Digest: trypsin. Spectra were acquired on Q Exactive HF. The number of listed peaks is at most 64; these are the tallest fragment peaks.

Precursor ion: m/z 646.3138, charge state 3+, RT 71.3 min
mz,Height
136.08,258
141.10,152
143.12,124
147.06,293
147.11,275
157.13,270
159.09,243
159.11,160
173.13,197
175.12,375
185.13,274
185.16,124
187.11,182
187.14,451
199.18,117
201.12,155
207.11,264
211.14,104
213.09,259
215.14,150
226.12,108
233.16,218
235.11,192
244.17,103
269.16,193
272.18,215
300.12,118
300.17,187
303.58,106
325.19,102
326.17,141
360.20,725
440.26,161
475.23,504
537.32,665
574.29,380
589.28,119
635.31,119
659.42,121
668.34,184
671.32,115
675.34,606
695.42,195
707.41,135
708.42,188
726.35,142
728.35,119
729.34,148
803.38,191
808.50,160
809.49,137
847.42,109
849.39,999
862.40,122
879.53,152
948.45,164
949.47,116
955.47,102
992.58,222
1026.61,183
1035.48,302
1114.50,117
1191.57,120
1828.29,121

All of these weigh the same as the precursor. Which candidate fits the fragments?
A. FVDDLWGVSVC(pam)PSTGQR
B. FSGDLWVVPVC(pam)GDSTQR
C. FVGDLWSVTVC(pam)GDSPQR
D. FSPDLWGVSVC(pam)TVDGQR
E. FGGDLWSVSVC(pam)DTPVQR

Option D.

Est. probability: 0.99
What each peak is:
- 159.09: imm W
- 175.12: y1+
- 207.11: a2+
- 235.11: b2+
- 300.12: internal SPD
- 326.17: internal PDL
- 360.20: y3+
- 475.23: y4+
- 574.29: y5+
- 668.34: internal PDLWGV
- 675.34: y6+
- 728.35: b6-H2O+
- 849.39: y7+
- 948.45: y8+
- 1035.48: y9+
- 1191.57: y11+